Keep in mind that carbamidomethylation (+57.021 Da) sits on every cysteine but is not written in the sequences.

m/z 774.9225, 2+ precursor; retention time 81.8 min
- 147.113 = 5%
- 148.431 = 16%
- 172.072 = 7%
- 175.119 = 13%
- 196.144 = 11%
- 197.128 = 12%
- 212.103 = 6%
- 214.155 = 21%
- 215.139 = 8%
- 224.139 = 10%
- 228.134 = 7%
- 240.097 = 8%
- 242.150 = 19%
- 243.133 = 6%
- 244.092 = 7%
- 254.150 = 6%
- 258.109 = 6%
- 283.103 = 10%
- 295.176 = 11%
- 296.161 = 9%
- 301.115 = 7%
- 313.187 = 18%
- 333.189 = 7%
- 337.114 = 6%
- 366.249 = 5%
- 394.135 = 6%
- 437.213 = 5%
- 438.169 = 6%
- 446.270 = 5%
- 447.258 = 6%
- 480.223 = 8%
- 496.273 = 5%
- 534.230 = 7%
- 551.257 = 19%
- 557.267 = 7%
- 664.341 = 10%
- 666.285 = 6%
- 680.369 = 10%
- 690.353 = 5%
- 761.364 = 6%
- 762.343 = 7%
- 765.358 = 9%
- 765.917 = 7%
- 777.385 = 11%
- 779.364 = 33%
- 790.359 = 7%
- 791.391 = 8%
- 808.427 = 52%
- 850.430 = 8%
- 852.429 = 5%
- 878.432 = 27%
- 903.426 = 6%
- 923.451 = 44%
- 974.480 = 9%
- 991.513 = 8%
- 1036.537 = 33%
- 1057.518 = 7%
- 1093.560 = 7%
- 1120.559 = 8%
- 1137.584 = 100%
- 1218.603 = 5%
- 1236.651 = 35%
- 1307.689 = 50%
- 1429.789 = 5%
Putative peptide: QLAVTLDQYAIASR (very high, 99%)
Modified residues: none | Precursor error: -0.2 ppm | Cleavages seen: 10 of 13 | Protein: Paramyosin (g.30974, A0A1B6H3A7) | Residues: 31-44 | Measured neutral mass: 1547.830 Da | Order not fixed by the main ion series: Q1-L2, Y9-A10, A12-S13
Peak annotations:
1137.584 → y10
808.427 → y7
1307.689 → y12
923.451 → y8
1236.651 → y11
1036.537 → y9
214.155 → a2
242.150 → b2
313.187 → b3
175.119 → y1
197.128 → int. TL-H2O
295.176 → b3-H2O
680.369 → y6
224.139 → b2-H2O
296.161 → b3-NH3
1120.559 → y10-NH3
215.139 → int. TL
333.189 → y3
244.092 → int. DQ
765.917 → p-H2O++
496.273 → b5-NH3
446.270 → y4

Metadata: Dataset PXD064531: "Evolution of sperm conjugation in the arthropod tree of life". Recorded for this sample: organism: Cuerna striata; material: spermatostyles (pooled from several males); extract: SDS-PAGE gel slice, in-gel tryptic digest; fraction: gel slice 3. Peptides were generated by digestion with trypsin. Mass spectrometer used: Orbitrap Fusion Lumos.